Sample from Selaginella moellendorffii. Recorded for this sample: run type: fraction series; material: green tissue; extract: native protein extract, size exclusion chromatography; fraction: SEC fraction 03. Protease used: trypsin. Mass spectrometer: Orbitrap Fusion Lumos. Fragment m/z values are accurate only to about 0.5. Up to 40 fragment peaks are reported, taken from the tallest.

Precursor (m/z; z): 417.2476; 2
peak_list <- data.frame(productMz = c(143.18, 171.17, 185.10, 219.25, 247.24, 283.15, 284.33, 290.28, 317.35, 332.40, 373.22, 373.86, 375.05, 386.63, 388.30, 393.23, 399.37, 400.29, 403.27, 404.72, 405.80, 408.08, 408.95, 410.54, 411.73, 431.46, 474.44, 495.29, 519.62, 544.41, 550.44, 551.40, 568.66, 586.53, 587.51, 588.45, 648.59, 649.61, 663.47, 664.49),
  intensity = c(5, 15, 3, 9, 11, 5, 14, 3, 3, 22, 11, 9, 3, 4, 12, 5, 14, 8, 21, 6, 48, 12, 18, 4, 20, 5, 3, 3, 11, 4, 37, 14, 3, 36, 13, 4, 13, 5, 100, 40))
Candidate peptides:
1. AVLFIDR	probable
Share of listed intensity explained: 48%; Bonds covered: 4 of 6; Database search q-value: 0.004; Measured neutral mass: 832.481 Da; Order not shown by the fragments: A1-V2, D6-R7
Ions assigned: y5 = 663.47; y5 13C = 664.49; y4 = 550.44; y5^2 = 332.40; y3 = 403.27; b2 = 171.17; y4 13C = 551.40; b3 = 284.33; b4 = 431.46; a2 = 143.18; b5 = 544.41; y2 = 290.28